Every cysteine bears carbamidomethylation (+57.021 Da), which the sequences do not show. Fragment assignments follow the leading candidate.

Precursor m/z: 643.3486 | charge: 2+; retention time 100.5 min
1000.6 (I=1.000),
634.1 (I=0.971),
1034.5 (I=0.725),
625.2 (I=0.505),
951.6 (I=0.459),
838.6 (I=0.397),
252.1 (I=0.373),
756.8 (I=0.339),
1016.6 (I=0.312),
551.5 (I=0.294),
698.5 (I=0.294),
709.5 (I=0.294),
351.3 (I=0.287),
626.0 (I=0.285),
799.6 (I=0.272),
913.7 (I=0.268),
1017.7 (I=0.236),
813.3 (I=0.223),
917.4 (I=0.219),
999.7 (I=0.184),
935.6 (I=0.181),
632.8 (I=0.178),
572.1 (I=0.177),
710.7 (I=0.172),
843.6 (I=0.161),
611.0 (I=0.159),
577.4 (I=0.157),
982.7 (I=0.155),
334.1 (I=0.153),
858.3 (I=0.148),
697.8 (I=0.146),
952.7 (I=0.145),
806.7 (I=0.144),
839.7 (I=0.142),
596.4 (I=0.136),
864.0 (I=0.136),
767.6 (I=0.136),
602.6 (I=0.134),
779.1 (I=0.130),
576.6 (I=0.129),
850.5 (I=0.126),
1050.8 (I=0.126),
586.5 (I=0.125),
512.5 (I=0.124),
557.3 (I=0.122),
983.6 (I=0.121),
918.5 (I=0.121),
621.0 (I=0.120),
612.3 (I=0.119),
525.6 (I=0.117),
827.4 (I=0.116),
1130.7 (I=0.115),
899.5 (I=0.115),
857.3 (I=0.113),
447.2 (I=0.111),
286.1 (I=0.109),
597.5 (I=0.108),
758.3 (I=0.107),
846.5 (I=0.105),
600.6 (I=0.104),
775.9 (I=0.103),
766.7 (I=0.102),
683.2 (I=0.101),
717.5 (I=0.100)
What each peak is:
y2 +PK(+8) 252.1
y3 +V 351.3
y5 +SI 551.5
y6 +F 698.5
y7 +T 799.6
y8 +N 913.7
y9 +S 1000.6
b3 +DGI 286.1
b9 935.6
b10 +V 1034.5
b9-H2O 917.4
b10-H2O 1016.6
p-H2O^2 634.1
b9-H2O isotope 918.5
b10-H2O isotope 1017.7
Call: DGISNTFSIVPK(+8)
P(correct): 99%
Elemental formula: C51[13C]6H92N12[15N]2O19
Theoretical neutral mass: 1284.6805 Da
Explained intensity: 41%
Cleavages seen: 7 of 11
From protein: Formate acetyltransferase (pflB, Q99WZ7)
Position in protein: 656-667
Taxon: Staphylococcus aureus
Precursor neutral mass: 1284.683 Da

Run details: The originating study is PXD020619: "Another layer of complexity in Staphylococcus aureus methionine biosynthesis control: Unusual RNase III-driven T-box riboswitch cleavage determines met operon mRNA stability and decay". The material is from Staphylococcus aureus subsp. aureus str. Newman. Digestion of the proteins employed trypsin. Fragmentation by CID. Low-resolution MS/MS; allow 0.5 m/z on fragment masses.